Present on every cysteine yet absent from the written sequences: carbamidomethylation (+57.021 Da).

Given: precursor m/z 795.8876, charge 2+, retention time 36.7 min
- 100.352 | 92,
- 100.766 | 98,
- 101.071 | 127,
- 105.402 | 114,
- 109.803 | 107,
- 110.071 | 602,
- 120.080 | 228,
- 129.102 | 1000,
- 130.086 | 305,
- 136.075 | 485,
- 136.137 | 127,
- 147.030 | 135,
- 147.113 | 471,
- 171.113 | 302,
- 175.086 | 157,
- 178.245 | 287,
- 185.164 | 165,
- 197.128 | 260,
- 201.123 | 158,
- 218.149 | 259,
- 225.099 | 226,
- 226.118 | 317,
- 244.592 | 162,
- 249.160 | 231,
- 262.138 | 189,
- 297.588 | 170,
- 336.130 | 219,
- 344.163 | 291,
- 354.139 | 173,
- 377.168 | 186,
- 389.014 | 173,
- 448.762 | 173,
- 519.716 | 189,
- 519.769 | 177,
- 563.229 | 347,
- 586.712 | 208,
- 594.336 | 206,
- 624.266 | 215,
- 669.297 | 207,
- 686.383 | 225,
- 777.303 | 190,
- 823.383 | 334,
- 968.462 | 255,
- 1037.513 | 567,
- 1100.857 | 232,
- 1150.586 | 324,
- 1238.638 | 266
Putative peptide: ESHSITIFIGEDDK
Chance of being right: 99%
Modifications: none | Molecular formula: C69H107N17O26 | Calculated monoisotopic mass: 1589.7573 Da | Cleavages seen: 8 of 13 | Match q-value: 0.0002 | Precursor neutral mass: 1589.761 Da | Order not shown by the fragments: E1-H3, T6-I7, F8-I9, G10-E11
Peak assignments: 110.071 = Imm-H | 120.080 = Imm-F | 129.102 = y(1)-18 | 130.086 = y(1)-17 | 147.113 = y(1) | 262.138 = y(2) | 336.130 = b(3)-18 | 354.139 = b(3) | 377.168 = y(3) | 563.229 = y(5) | 823.383 = y(7) | 1037.513 = y(9) | 1150.586 = y(10)

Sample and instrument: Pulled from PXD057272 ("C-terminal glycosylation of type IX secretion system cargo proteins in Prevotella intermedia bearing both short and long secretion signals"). Source species: Prevotella intermedia ATCC 25611 = DSM 20706. Recorded for this sample: strain: ATCC 25611; medium: brain-heart infusion and tryptic soy broth with hemin, vitamin K and cysteine; time: 24 h growth. Digested with trypsin. Instrument for these spectra: Orbitrap Fusion Lumos.